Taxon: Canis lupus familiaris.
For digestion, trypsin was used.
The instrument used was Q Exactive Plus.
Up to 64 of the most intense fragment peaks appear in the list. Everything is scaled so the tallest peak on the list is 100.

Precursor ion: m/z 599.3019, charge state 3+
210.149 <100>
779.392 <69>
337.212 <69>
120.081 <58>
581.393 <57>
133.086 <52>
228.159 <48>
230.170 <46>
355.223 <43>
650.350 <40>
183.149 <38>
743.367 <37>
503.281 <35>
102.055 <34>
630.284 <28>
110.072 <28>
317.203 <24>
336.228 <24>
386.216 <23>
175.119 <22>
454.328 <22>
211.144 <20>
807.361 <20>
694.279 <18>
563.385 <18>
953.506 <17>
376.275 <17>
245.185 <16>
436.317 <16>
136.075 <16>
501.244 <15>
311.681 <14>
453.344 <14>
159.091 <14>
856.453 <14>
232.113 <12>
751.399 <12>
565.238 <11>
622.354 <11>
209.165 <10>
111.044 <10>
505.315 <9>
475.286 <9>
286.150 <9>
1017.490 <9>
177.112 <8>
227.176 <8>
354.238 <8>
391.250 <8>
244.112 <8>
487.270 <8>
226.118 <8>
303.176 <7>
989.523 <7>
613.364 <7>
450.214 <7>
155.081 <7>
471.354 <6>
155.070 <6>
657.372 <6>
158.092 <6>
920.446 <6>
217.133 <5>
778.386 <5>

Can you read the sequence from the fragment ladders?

At charge 3+, a precursor m/z of 599.3019 gives a neutral mass of 1794.884 Da.

y series from the C-terminal end, starting value H2O + H+ (19.018):
y1 175.119: +156.101 = R
y2 303.176: +128.057 = Q
y3 450.214: +147.038 = M(+15.99)
y4 565.238: +115.024 = D
y5 694.279: +129.041 = E
y6 807.361: +113.082 = L/I
y7 920.446: +113.085 = L/I
y8 1017.490: +97.044 = P
What remains between the final y ion and the whole peptide (MH+)? 778.40 = residues left unassigned

b-ion series, N-terminus onward, starting at 1.007 (a proton):
b1 317.203: +316.196 = S with the terminal +229.16
b2 503.281: +186.078 = W
b3 650.350: +147.069 = F
b4 779.392: +129.042 = E
b6 989.523: +210.131 = perhaps L/I + P (order unknown)

It matches (tmt)-SWFEPLLEDM(ox)QR, which is 1794.881 Da by calculation. Caveat: nothing in these steps tells L from I.

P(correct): 99%
Fragment assignments: 175.12: y1; 303.18: y2; 450.21: y3; 565.24: y4; 694.28: y5; 807.36: y6; 920.45: y7; 1017.49: y8; 317.20: b1; 503.28: b2; 650.35: b3; 779.39: b4; 989.52: b6; 158.09: y1-NH3; 286.15: y2-NH3; 386.22: y3-CH4SO; 630.28: y5-CH4SO; 743.37: y6-CH4SO; 856.45: y7-CH4SO; 953.51: y8-CH4SO; 475.29: a2; 622.35: a3; 751.40: a4; 102.06: Imm-E; 120.08: Imm-F; 159.09: Imm-W; 230.17: whole tag